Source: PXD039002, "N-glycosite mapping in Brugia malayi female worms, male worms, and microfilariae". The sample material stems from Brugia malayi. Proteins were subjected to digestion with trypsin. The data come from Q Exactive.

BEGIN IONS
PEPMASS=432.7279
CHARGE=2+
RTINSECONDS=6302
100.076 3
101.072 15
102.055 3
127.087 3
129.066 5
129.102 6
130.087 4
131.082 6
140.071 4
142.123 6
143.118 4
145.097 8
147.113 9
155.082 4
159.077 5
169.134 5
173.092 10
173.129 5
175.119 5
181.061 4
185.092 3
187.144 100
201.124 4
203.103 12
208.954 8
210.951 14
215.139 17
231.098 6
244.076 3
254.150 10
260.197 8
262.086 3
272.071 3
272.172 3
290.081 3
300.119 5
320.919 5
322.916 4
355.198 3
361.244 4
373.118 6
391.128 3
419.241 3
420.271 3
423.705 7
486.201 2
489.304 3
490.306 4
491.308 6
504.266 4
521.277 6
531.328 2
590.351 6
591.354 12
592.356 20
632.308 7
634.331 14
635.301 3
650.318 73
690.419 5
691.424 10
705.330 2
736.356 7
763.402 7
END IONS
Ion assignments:
  147.113 y1
  260.197 y2
  361.244 y3
  521.277 y4
  650.318 y5
  763.402 y6
  215.139 b2
  129.102 y1-H2O
  130.087 y1-NH3
  632.308 y5-H2O
  486.201 b4-H2O
  187.144 a2
  244.076 int(C[+57.0215]T-H2O)
  262.086 int(C[+57.0215]T)
  272.071 int(EC[+57.0215]-H2O)
  290.081 int(EC[+57.0215])
  373.118 int(EC[+57.0215]T-H2O)
  391.128 int(EC[+57.0215]T)
  102.055 imm E
Peptide call: TIEC[+57.0215]TIK (0.99)
Modifications: carbamidomethylation on C4; Precursor mass error: -1.2 ppm; Share of listed intensity explained: 49%; Bonds covered: 6 of 6; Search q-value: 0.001; Protein match: Bm8924 (Bm8924, A0A7I4NNF9); Position in protein: 159-165; Taxon: Brugia malayi; Measured neutral mass: 863.441 Da; Stretches of unproven order: none